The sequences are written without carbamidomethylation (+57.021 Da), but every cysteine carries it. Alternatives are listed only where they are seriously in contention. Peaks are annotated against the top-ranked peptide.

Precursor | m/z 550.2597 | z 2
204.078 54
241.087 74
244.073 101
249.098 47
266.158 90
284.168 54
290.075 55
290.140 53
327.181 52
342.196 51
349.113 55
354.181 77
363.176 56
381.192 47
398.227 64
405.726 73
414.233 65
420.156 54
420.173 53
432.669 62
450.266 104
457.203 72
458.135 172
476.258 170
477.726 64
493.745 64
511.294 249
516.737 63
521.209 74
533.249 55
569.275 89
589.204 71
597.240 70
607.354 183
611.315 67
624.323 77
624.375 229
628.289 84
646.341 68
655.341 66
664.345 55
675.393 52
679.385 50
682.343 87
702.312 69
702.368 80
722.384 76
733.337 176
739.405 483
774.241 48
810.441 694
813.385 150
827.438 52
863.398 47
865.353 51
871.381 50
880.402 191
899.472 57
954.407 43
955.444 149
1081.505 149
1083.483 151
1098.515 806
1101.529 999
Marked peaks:
284.168	y2
511.294	y4
624.375	y5
739.405	y6
810.441	y7
405.726	y7^2+
290.075	b2
702.312	b6
266.158	y2-H2O
381.192	y3-NH3
607.354	y5-NH3
722.384	y6-NH3
458.135	b4-H2O
Proposed peptides:
  ECADILNHK 99%
PTMs: only the fixed ones
Formula: C45H74N14O16S
Monoisotopic mass: 1098.5128 Da
Mass error: -7.2 ppm
Explained intensity: 31%
Cleavages seen: 6 of 8
Organism: Mus musculus
Order not shown by the fragments: E1-C2, H8-K9

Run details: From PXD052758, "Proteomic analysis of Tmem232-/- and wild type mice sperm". Source organism: Mus musculus. Sample details: material: sperm from caudal epididymis; time: 8 weeks old; multiplexed genotypes: Tmem232 knockout and wild type. Cleaved with trypsin. Data were collected on timsTOF Pro. Where isotope peaks gave a fragment's charge, it was converted to its singly charged m/z.